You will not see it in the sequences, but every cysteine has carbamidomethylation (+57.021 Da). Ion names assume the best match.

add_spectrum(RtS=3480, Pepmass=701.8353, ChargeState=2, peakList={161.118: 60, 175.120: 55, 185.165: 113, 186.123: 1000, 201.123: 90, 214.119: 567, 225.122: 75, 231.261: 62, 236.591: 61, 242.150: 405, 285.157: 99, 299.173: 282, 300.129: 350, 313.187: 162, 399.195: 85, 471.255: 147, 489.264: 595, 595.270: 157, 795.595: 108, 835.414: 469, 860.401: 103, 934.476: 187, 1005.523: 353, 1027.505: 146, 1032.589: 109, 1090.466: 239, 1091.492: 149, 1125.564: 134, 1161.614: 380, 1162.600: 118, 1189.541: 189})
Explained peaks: a2+ = 186.123 | b2+ = 214.119 | y3+ = 300.129 | y10+ = 1090.466 | y11+ = 1189.541 | b3+ = 313.187 | y11++ = 595.270 | y8+ = 860.401 | internal VT = 201.123 | y4+ = 399.195
First choice: NVVTEM(+15.99)NTVVHGS, probability 90%
Mods: oxidation on M6
Elemental formula: C57H95N17O22S
Monoisotopic mass: 1401.6558 Da
Bonds covered: 5 of 12
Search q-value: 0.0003
From protein: MCP methyl chemotaxis protein (mcp, Q6MKA4)
Species: Bdellovibrio bacteriovorus
Order not fixed by the main ion series: N1-V2, T4-E5, M6-V9, H11-S13

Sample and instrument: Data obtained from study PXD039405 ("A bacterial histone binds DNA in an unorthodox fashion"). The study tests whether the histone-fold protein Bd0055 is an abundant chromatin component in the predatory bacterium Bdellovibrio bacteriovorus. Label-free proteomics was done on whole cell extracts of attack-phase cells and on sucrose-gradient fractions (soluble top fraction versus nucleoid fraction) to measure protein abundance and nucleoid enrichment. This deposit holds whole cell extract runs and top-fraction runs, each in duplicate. The sample: organism: Bdellovibrio bacteriovorus; material: cells; extract: whole cell extract; method: Q Exactive, HCD, 120 min gradient. Peptides were produced with trypsin as the protease. The experiment used HCD for fragmentation.